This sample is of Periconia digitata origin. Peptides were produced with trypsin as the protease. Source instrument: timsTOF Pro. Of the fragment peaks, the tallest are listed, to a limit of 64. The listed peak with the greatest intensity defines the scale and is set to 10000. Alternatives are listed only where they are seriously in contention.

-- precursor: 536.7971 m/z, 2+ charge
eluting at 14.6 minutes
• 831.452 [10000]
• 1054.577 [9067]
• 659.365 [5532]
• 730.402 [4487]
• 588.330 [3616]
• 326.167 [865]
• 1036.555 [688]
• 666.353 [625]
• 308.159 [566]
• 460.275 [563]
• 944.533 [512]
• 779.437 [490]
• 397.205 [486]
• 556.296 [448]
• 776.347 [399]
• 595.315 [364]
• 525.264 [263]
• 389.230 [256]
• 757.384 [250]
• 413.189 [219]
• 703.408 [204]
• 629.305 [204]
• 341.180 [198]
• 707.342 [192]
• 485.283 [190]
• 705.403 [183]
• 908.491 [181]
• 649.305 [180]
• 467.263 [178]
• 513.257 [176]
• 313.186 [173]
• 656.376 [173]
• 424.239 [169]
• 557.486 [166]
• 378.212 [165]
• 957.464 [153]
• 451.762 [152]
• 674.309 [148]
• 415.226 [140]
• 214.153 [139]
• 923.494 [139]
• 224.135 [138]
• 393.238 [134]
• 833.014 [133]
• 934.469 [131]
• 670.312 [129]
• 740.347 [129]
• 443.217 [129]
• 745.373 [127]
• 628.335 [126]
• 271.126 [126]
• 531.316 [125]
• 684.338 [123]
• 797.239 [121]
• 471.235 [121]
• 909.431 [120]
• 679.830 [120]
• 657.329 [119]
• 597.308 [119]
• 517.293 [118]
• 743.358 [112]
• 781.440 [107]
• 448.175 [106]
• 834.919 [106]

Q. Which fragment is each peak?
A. {"389.230": "y3", "460.275": "y4", "531.316": "y5", "588.330": "y6", "659.365": "y7", "730.402": "y8", "831.452": "y9", "944.533": "y10", "224.135": "b2-H2O", "326.167": "b3-NH3", "397.205": "b4-NH3", "467.263": "b5-H2O", "525.264": "b6-NH3", "595.315": "b7-H2O", "666.353": "b8-H2O", "779.437": "b9-H2O", "214.153": "a2", "313.186": "GAAL internal"}

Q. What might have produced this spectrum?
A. QITAAGAALEK
Reliability: firm, 99%
Could also be: none in contention

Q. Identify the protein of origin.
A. Hpc2-related domain-containing protein (PDIGIT_LOCUS11634, A0A9W4UM56), residues 444 to 454.

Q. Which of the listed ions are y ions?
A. y3, y4, y5, y6, y7, y8, y9 and y10.